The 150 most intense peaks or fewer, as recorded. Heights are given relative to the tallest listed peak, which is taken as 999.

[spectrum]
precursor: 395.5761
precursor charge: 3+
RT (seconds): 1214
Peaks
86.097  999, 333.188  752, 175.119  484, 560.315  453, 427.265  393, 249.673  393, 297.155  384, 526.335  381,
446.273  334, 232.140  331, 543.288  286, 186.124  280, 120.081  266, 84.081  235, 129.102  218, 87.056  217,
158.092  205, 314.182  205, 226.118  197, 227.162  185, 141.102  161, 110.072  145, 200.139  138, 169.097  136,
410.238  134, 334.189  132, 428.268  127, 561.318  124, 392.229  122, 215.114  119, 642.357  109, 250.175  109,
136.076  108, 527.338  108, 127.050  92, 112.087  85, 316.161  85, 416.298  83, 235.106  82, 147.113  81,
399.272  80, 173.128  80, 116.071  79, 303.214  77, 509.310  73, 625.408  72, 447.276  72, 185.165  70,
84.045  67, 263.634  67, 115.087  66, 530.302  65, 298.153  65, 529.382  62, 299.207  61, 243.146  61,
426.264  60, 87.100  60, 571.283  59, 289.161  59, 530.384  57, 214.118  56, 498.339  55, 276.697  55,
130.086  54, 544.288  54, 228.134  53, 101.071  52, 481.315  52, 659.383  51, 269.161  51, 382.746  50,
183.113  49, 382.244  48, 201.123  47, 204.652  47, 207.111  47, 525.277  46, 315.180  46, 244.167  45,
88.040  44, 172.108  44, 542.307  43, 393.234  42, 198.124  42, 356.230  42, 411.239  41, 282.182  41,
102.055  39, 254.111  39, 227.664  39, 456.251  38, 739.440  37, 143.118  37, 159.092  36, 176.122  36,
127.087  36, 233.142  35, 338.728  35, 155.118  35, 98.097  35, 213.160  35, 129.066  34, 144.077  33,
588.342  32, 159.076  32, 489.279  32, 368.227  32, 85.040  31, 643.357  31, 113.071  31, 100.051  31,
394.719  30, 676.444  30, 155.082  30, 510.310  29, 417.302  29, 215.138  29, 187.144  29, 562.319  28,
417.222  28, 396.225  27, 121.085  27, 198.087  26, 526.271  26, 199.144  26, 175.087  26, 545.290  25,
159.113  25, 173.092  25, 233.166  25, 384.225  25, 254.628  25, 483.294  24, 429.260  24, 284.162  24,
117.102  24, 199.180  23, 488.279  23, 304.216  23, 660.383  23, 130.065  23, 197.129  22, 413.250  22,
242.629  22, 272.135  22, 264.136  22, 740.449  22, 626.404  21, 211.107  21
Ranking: {"(cam)-AGKIVVNLTGR": "65%", "AGK(cam)IVVNLTGR": "10%", "anything else": "25%"}
Observed mass: 1183.706 Da
Annotated peaks, taking the likeliest candidate:
imm K-NH3 84.081
imm L/I 86.097
imm N 87.056
imm L/I isotope 87.100
a1 101.071
imm R-NH3 112.087
b1 129.066
a2 158.092
TG internal 159.076
y1 175.119
y1 isotope 176.122
IV-CO internal 185.165
GK internal 186.124
LT-CO internal 187.144
LT-H2O internal 197.129
VV internal 199.144
NL-CO internal 200.139
IV internal 213.160
VN internal 214.118
y2-NH3 215.114
LT internal 215.138
NL internal 228.134
y2 232.140
y2 isotope 233.142
b3-NH3 297.155
GKI internal 299.207
b3 314.182
y3-H2O 315.180
y3-NH3 316.161
y3 333.188
y3 isotope 334.189
a4 399.272
b4-NH3 410.238
b4-NH3 isotope 411.239
b4 427.265
b4 isotope 428.268
y4 446.273
y4 isotope 447.276
a5 498.339
b5-NH3 509.310
b5-NH3 isotope 510.310
b5 526.335
b5 isotope 527.338
y5-H2O 542.307
y5-NH3 543.288
y5-NH3 isotope 544.288
y5-NH3 2nd isotope 545.290
y5 560.315
y5 isotope 561.318
y5 2nd isotope 562.319
b6 625.408
y6-NH3 642.357
y6-NH3 isotope 643.357
y6 659.383
y6 isotope 660.383
b7 739.440
b7 isotope 740.449

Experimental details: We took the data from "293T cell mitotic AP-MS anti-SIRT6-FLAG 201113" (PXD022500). The biological material was derived from Homo sapiens. Sample details: strain: HEK293T; material: cells; treatment: paclitaxel (mitotic arrest); time: mitosis; medium: DMEM with 10% fetal bovine serum; extract: anti-FLAG immunoprecipitation, in-gel digest. Proteolysis: trypsin. Acquired on Q Exactive HF with HCD.